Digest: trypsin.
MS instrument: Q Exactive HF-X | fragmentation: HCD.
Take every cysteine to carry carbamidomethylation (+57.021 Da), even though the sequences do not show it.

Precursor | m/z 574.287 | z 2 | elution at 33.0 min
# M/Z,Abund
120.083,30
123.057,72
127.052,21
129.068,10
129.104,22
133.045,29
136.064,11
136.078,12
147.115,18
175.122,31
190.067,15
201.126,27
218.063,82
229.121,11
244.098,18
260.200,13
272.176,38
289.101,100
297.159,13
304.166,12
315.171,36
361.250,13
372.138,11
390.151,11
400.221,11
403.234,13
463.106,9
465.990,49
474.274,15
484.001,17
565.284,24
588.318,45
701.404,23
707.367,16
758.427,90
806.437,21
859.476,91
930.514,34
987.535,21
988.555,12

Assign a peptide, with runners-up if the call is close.
CGATGLNAVER (0.99)

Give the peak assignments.
- internal GA, 129.068
- a1, 133.045
- y1, 175.122
- a2, 190.067
- internal VE-CO, 201.126
- b2, 218.063
- internal VE, 229.121
- b3, 289.101
- y2, 304.166
- b4-H2O, 372.138
- b4, 390.151
- y3, 403.234
- y4, 474.274
- precursor-H2O²⁺, 565.284
- y5, 588.318
- y6, 701.404
- y7, 758.427
- y8, 859.476
- y9, 930.514
- y10, 987.535

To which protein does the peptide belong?
Universal stress protein (BTBSAS_10282, A0A1D2JZV5, Brochothrix thermosphacta), residues 112 to 122.

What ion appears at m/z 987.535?
The ion observed at m/z 987.535 is y10. It represents the last 10 residues (GATGLNAVER), charge 1+.